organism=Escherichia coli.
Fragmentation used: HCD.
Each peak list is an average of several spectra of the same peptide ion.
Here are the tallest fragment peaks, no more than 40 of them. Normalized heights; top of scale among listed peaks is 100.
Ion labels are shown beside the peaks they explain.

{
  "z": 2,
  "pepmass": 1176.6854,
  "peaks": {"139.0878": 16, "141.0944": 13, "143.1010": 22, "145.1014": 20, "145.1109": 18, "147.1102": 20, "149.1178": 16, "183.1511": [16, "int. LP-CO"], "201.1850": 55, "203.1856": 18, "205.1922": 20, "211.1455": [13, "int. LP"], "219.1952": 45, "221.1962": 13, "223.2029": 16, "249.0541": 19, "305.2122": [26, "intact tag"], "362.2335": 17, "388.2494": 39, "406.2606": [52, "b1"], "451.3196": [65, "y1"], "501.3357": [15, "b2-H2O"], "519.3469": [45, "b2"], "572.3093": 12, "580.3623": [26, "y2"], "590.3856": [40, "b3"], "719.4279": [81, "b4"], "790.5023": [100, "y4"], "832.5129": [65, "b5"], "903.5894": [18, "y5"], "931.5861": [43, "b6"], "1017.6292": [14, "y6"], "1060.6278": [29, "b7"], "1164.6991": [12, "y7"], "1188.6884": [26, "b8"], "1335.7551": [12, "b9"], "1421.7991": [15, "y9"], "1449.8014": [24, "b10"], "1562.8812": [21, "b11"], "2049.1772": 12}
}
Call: [iTRAQ8plex]-TIAELVEQFNLPIEK[iTRAQ8plex] (confidence 0.99)
Mods: an iTRAQ 8-plex tag on the N-terminus and an iTRAQ 8-plex tag on K15 | Calculated mass: 2351.3562 Da | Bonds covered: 13 of 14 | Protein's organism: Escherichia coli | Order not shown by the fragments: P12-I13